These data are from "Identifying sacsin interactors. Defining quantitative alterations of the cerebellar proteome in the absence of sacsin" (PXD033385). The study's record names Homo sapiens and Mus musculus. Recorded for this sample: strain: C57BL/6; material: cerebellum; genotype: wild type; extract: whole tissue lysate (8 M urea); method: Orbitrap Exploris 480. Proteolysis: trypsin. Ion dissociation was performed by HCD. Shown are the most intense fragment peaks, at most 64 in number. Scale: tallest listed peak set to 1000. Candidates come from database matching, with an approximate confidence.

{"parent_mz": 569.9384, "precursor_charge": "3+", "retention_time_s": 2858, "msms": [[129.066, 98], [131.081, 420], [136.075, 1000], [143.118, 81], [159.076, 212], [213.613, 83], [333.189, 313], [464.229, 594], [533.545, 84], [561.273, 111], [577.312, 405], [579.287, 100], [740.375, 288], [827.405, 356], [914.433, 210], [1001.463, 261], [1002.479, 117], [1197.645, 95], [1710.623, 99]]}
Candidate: SAYSGLQSSSYLMSAR
P(correct): 0.99
Mods: none
Chemical formula: C72H114N20O26S
Intensity explained: 87%
Backbone bonds with an ion: 9 of 15
Measured neutral mass: 1706.793 Da
Order not shown by the fragments: S1-A2, Y3-L6, S14-R16
Ion assignments: 333.189 -> y3 | 464.229 -> y4 | 577.312 -> y5 | 740.375 -> y6 | 827.405 -> y7 | 914.433 -> y8 | 1001.463 -> y9 | 159.076 -> b2 | 579.287 -> b6 | 561.273 -> b6-H2O | 131.081 -> a2 | 136.075 -> Y immonium